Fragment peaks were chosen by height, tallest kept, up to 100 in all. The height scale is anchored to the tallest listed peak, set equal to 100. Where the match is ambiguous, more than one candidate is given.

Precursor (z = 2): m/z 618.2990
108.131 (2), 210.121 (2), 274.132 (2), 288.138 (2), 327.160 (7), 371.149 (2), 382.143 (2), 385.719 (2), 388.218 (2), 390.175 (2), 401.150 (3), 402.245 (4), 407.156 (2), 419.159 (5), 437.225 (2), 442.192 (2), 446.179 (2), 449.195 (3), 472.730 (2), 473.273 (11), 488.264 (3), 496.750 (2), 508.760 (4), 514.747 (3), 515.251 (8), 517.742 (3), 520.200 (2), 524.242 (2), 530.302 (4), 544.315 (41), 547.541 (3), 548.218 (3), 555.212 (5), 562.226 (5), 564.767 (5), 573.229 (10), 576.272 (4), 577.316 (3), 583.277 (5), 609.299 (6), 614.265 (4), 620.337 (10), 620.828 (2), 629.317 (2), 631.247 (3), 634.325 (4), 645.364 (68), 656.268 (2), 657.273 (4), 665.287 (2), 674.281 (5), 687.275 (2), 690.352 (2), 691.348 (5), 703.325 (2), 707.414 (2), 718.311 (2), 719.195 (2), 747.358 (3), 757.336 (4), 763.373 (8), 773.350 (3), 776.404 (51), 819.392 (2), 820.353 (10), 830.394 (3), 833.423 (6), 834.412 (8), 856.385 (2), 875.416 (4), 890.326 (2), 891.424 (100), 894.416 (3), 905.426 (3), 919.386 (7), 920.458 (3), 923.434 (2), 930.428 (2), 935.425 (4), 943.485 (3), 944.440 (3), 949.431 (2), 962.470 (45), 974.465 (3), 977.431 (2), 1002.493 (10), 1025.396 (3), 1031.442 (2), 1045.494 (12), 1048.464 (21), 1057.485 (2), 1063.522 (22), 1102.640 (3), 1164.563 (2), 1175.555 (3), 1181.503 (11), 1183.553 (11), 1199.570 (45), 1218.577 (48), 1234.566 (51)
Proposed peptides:
- ATTADMTAALNR (confidence 99%)
Precursor error: -11.4 ppm
Intensity explained: 45%
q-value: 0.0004
From protein: DUF2433 domain-containing protein (PDIGIT_LOCUS5062, A0A9W4XHE6)
Residues: 576-587
Organism: Periconia digitata
Measured neutral mass: 1234.583 Da
Cleavage: one end was not made by the enzyme
Annotation:
m/z 891.424: y8
m/z 645.364: y6
m/z 776.404: y7
m/z 962.470: y9
m/z 544.315: y5
m/z 1063.522: y10
m/z 1045.494: y10-H2O
m/z 573.229: b6-H2O
m/z 327.160: b4-H2O
m/z 609.299: precursor-H2O++
m/z 419.159: internal TADM
m/z 674.281: b7-H2O
m/z 402.245: y3
m/z 442.192: b5-H2O
m/z 472.730: y9-H2O++
m/z 1164.563: y11

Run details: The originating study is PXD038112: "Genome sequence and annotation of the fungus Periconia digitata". Sample species: Periconia digitata. The sample: strain: Y3 (CNCM I-4278); material: mycelium. enzyme=trypsin. The peptides were measured on timsTOF Pro.